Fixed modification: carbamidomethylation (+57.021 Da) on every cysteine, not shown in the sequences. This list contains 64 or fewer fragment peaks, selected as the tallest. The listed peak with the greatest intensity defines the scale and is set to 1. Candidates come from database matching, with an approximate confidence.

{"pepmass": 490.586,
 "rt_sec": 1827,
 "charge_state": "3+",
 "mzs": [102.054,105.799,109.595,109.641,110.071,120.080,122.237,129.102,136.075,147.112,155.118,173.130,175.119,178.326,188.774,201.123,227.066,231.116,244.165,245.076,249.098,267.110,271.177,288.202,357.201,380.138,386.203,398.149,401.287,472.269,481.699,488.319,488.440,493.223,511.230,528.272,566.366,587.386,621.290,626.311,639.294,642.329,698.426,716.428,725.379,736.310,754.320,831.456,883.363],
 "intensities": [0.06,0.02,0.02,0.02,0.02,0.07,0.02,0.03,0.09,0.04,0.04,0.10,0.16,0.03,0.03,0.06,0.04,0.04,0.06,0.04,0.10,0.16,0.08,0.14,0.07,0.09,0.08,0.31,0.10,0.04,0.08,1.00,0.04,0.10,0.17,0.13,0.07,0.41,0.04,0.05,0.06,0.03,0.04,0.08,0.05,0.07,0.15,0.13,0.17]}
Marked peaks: y1 175.119; y2 288.202; y3 401.287; y4 488.319; y5 587.386; y6 716.428; y7 831.456; b2 267.110; b3 398.149; b4 511.230; b5 639.294; b6 754.320; b7 883.363; y2-NH3 271.177; y6-H2O 698.426; b2-H2O 249.098; b3-H2O 380.138; b4-H2O 493.223; b6-H2O 736.310; a1 102.054; int(SI-CO) 173.130; int(SI) 201.123; int(N(deam)E-H2O) 227.066; int(N(deam)E) 245.076; imm H 110.071
Rank 1: EHMIQN(deam)EVSILR - 0.99
Modified residues: deamidation on N6; Molecular formula: C62H104N18O21S; Intensity explained: 76%; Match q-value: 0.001; Protein: Serine/threonine-protein kinase DCLK1 (DCLK1, O15075); Observed mass: 1468.736 Da; Residues the ladder does not order: E1-H2

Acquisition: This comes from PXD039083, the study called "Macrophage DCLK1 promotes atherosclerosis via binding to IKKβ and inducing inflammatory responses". Material from Homo sapiens was analysed. Conditions of this sample: strain: HEK293T; material: cell lysate immunoprecipitate; genotype: Flag-DCLK1 overexpression; extract: co-immunoprecipitation. The peptides come from proteins digested with trypsin. MS instrument: Q Exactive Plus | fragmentation: HCD.